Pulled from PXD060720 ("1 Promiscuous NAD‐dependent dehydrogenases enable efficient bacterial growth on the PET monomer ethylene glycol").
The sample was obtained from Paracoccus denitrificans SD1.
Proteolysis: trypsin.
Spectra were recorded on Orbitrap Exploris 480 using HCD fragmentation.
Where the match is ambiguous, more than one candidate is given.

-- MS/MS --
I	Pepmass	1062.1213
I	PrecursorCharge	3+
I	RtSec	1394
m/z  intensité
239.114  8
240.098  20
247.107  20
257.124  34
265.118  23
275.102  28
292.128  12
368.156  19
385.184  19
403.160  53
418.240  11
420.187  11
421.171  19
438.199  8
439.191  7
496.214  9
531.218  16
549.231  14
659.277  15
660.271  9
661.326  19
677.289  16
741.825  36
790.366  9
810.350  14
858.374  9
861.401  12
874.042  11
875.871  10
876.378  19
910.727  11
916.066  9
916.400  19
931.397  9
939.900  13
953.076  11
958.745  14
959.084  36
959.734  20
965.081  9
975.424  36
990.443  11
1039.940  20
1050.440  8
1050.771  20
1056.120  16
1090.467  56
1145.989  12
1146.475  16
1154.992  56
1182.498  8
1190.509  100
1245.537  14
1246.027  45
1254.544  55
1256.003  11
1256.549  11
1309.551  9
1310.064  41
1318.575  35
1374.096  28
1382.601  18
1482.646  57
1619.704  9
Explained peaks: int. QQ 257.12 | a2 265.12 | b2-H2O 275.10 | int. YQ 292.13 | int. QQQ 385.18 | b3-H2O 403.16 | y4 418.24 | int. YQQ 420.19 | b3 421.17 | b4-H2O 531.22 | b4 549.23 | b5-H2O 659.28 | b5-NH3 660.27 | y7 661.33 | b5 677.29 | y14 2+ 741.83 | y8 790.37 | y15 2+ 810.35 | b7-H2O 858.37 | y9 861.40 | y16 2+ 875.87 | b7 876.38 | y17-NH3 2+ 931.40 | y17 2+ 939.90 | y18 2+ 975.42 | y10 990.44 | y19 2+ 1039.94 | precursor-H2O 3+ 1056.12 | y20 2+ 1090.47 | y21-H2O 2+ 1145.99 | y21-NH3 2+ 1146.48 | y21 2+ 1154.99 | y22 2+ 1190.51 | y23-H2O 2+ 1245.54 | y23-NH3 2+ 1246.03 | y23 2+ 1254.54 | y12 1256.55 | y24-H2O 2+ 1309.55 | y24-NH3 2+ 1310.06 | y24 2+ 1318.58 | y25-NH3 2+ 1374.10 | y25 2+ 1382.60 | y14 1482.65 | y15 1619.70
Top candidate: EYQQQQAETEAQMHPEHEEAEGGEVSGR, 99%
Elemental formula: C129H194N40O53S; Species: Paracoccus denitrificans